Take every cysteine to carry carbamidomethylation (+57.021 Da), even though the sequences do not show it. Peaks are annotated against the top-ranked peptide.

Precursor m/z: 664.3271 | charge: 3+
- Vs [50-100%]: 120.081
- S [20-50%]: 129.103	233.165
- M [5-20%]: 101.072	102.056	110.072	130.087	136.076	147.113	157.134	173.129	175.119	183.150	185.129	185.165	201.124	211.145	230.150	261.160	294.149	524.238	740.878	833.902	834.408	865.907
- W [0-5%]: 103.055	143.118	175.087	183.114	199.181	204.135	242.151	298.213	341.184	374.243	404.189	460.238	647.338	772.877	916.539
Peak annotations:
- y1 +K, 147.113
- y2 +M(+15.99), 294.149
- y4 +TE, 524.238
- y12^2, 772.877
- y14^2 +AD, 865.907
- b2 +FL, 261.160
- y1-H2O, 129.103
- y1-NH3, 130.087
- y2-CH4SO, 230.150
- y4-CH4SO, 460.238
- y6-H2O^2, 404.189
- y12-CH4SO^2, 740.878
- a2, 233.165
- int. LA-CO, 157.134
- int. VT-CO, 173.129
- int. VT-H2O, 183.114
- int. LA, 185.129
- int. VT, 201.124
- immonium E, 102.056
- immonium F, 120.081
Peptide call: FLADFRDLTSW(+15.99)VTEM(+15.99)K
Posterior probability: 35%
Observed mass: 1989.959 Da

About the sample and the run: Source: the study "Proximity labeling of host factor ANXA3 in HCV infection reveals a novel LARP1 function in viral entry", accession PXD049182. The sample: organism: Homo sapiens; hepatitis C virus; strain: Huh7.5; material: cell lysate streptavidin pull-down; extract: biotinylated proteins, streptavidin enrichment, in-gel trypsin digest. Enzyme used for proteolysis: trypsin. Setup: Q Exactive, HCD.